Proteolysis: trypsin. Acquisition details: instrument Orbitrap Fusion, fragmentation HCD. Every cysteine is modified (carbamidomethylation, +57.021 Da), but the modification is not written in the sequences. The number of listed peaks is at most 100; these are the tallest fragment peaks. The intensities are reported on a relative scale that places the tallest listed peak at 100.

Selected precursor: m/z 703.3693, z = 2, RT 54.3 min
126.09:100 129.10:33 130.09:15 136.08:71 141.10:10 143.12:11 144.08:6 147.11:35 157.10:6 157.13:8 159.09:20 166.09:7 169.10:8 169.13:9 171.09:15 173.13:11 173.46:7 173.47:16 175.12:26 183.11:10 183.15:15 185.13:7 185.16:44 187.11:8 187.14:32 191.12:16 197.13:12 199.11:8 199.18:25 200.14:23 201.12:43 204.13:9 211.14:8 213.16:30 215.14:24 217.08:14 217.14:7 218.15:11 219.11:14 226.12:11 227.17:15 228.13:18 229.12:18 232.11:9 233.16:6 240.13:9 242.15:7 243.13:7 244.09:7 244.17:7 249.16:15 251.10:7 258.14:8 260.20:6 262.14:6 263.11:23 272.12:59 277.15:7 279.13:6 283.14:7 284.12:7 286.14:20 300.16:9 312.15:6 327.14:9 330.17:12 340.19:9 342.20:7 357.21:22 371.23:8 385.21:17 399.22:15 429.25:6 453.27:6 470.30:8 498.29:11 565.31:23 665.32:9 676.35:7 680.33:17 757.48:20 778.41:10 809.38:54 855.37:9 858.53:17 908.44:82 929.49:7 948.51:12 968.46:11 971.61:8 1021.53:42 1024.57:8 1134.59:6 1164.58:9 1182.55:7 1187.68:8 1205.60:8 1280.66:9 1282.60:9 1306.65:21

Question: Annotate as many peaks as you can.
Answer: 908.44 = y7+ | 136.08 = imm. Y | 272.12 = b3+ | 809.38 = y6+ | 1021.53 = y8+ | 129.10 = a2+ | 175.12 = y1+ | 565.31 = y4+ | 357.21 = a4+ | 286.14 = internal GDL | 385.21 = b4+ | 680.33 = y5+ | 399.22 = internal GDLL | 498.29 = b5+ | 470.30 = a5+ | 342.20 = internal DLL | 157.10 = b2+

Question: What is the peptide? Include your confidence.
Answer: VGDLLVEDYNLR, 99%

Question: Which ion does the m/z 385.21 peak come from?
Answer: The ion b4+ accounts for m/z 385.21: the first 4 residues (VGDL), charge 1+.